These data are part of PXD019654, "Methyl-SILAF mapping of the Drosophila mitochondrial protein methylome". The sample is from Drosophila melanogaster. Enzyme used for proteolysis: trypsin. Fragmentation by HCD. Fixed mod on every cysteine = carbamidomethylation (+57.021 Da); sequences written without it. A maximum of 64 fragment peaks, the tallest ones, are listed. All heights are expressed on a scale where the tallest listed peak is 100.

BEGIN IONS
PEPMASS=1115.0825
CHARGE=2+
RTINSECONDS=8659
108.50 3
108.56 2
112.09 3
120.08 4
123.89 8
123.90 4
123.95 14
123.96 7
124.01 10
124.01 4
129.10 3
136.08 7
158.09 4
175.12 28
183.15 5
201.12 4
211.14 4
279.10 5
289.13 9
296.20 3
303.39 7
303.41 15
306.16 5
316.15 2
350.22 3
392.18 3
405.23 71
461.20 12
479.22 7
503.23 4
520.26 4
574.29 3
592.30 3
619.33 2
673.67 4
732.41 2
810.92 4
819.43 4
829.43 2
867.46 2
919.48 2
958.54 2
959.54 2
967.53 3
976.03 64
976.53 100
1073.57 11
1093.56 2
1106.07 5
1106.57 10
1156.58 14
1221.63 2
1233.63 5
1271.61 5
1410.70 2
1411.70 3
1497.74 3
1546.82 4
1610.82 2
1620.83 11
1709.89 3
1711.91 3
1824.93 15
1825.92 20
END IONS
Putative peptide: YDISLPLRDFYNIVDVMR
Estimated confidence: 0.99
Also possible: none
Mods: none
Elemental formula: C102H157N25O29S
Monoisotopic mass: 2228.1300 Da
Precursor error: +9.2 ppm
Intensity explained: 82%
Cleavages seen: 12 of 17
Stretches of unproven order: Y1-D2, P6-R8, F10-N12
Peak annotations:
- imm(R-NH3), 112.09
- imm(F), 120.08
- imm(Y), 136.08
- y1-NH3, 158.09
- y1, 175.12
- internal LP-CO, 183.15
- internal IS, 201.12
- internal LP, 211.14
- b2, 279.10
- y2-NH3, 289.13
- y2, 306.16
- internal DIS, 316.15
- b3, 392.18
- y3, 405.23
- b4-H2O, 461.20
- b4, 479.22
- y4-NH3, 503.23
- y4, 520.26
- b5-H2O, 574.29
- b5, 592.30
- y5, 619.33
- y6, 732.41
- y13-NH3++, 810.92
- y13++, 819.43
- y7-NH3, 829.43
- y14-NH3++, 867.46
- y15++, 919.48
- b8, 958.54
- b8 isotope, 959.54
- y16++, 976.03
- y16++ isotope, 976.53
- b9, 1073.57
- prec-H2O++, 1106.07
- prec-NH3++, 1106.57
- y9, 1156.58
- y10, 1271.61
- y11-NH3, 1410.70
- y11-NH3 isotope, 1411.70
- b12, 1497.74
- b13, 1610.82
- y13-NH3, 1620.83
- b14, 1709.89
- b15, 1824.93
- b15 isotope, 1825.92